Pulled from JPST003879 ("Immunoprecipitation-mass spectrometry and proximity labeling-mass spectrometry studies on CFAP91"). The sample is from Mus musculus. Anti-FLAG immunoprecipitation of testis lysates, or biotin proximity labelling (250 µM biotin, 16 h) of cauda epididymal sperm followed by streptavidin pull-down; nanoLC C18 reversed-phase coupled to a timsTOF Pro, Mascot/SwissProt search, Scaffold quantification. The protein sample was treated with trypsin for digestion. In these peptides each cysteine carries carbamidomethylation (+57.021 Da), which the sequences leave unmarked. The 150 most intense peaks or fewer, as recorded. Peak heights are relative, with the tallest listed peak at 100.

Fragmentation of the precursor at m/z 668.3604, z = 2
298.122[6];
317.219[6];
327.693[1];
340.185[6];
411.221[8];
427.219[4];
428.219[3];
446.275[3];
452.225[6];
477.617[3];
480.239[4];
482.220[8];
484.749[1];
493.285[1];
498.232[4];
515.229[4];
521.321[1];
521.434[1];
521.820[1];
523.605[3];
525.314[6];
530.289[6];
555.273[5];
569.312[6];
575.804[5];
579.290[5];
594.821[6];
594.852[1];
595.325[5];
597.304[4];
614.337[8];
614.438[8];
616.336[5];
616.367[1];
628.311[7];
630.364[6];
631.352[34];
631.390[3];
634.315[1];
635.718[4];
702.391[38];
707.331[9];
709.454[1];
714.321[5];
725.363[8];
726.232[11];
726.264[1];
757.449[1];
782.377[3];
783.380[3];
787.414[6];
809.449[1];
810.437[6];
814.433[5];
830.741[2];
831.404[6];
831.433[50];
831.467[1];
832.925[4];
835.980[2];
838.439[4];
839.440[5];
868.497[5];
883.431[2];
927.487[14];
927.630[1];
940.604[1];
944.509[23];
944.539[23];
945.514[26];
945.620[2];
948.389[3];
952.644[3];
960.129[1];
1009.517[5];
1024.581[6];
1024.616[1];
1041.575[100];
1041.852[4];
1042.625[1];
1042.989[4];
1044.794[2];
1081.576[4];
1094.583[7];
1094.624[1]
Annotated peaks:
317.219: y3
631.352: y5
702.391: y6
831.433: y7
944.509: y8
1041.575: y9
594.821: y10²⁺
634.315: b5
614.337: y5-NH3
927.487: y8-NH3
340.185: PLE internal
411.221: PLEA internal
597.304: PLEAW internal
725.363: PLEAWQ internal
595.325: y10²⁺+i
945.514: y8+i
Top hit: FFPLEAWQIGK [99%]
Calculated monoisotopic mass: 1334.7023 Da
Error: +2.9 ppm
Bond coverage: 7 of 10
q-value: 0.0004
Observed mass: 1334.706 Da
Stretches of unproven order: W7-Q8, I9-K11